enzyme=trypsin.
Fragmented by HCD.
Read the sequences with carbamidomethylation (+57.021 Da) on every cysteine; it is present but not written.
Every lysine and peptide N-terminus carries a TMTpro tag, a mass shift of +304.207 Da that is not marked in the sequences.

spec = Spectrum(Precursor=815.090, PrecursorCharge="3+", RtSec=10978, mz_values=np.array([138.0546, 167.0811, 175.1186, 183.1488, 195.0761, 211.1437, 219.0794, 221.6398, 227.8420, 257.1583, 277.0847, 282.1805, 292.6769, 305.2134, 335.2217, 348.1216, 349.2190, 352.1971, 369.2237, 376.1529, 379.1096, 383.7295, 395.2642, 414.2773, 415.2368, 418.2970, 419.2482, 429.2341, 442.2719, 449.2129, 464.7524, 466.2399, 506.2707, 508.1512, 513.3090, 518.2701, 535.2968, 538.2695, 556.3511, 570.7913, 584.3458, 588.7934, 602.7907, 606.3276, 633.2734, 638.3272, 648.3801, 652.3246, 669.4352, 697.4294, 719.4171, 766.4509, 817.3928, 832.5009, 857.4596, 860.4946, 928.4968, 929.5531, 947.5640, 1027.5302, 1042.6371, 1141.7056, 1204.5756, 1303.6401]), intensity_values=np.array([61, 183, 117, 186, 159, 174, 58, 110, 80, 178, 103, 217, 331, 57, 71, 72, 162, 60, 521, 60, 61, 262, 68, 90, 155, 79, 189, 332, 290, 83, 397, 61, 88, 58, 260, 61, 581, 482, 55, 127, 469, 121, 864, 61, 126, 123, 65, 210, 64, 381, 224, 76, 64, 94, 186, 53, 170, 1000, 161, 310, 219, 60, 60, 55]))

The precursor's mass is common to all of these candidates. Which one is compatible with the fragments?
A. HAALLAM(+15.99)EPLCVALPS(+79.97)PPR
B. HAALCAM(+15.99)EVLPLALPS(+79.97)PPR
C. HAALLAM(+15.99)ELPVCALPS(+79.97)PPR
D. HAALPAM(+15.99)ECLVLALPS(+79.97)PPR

It is B, HAALCAM(+15.99)EVLPLALPS(+79.97)PPR. The b and y ions that match come to 12 for A, 22 for B, 12 for C and 12 for D.

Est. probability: 0.99
Peak annotations:
175.12 y1
183.15 LP-CO internal
211.14 LP internal
219.08 AM(+15.99) internal
221.64 b1²⁺
257.16 b2²⁺
277.08 M(+15.99)E internal
282.18 PLA internal
292.68 b3²⁺
305.21 tag ion
348.12 AM(+15.99)E internal
349.22 b4²⁺
352.20 y3-NH3
369.22 y3
376.15 M(+15.99)EV internal
379.11 CAM(+15.99) internal
395.26 LPLA internal
414.28 a1
429.23 b5²⁺
442.27 b1
464.75 b6²⁺
508.15 CAM(+15.99)E internal
513.31 b2
535.30 y5-H3PO4
538.27 b7²⁺
556.35 a3
584.35 b3
602.79 b8²⁺
633.27 y5
648.38 y6-H3PO4
652.32 b9²⁺
669.44 a4
697.43 b4
719.42 y7-H3PO4
817.39 y7
832.50 y8-H3PO4
857.46 b5
928.50 b6
929.55 y9-H3PO4
1027.53 y9
1042.64 y10-H3PO4
1141.71 y11-H3PO4
1204.58 b8
1303.64 b9